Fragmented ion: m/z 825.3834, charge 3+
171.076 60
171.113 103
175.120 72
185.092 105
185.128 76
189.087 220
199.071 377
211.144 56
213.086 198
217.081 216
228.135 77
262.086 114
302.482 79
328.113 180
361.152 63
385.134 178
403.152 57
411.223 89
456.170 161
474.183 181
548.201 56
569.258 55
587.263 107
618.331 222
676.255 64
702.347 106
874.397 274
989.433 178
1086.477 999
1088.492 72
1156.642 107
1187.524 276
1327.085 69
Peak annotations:
411.22 → y3
702.35 → y5
874.40 → y7
989.43 → y8
1086.48 → y9
1187.52 → y10
217.08 → b2
403.15 → b4
474.18 → b5
587.26 → b6
199.07 → b2-H2O
328.11 → b3-H2O
385.13 → b4-H2O
456.17 → b5-H2O
569.26 → b6-H2O
189.09 → a2
185.09 → int PD-CO
185.13 → int AL
213.09 → int PD
228.14 → int LN
262.09 → int M[Oxidation]N
361.15 → int M[Oxidation]NV
548.20 → int PDGDY
676.26 → int PDGDYQ
Sequences that fit:
1) DTEGALLNLM[Oxidation]NVTPDGDYQTYK (strong)
Molecular formula: C106H164N26O40S; Theoretical neutral mass: 2473.1319 Da; Precursor error: -1.4 ppm; Bonds covered: 10 of 21; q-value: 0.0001; Order not fixed by the main ion series: D1-T2, E3-G4, L7-V12, G16-D17, Y18-Q19, T20-K22

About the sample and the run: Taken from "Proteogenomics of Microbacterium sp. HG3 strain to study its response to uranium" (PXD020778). The specimen is from Microbacterium sp. The sample: strain: HG3. Protein cleavage by trypsin. Instrument = Q Exactive HF.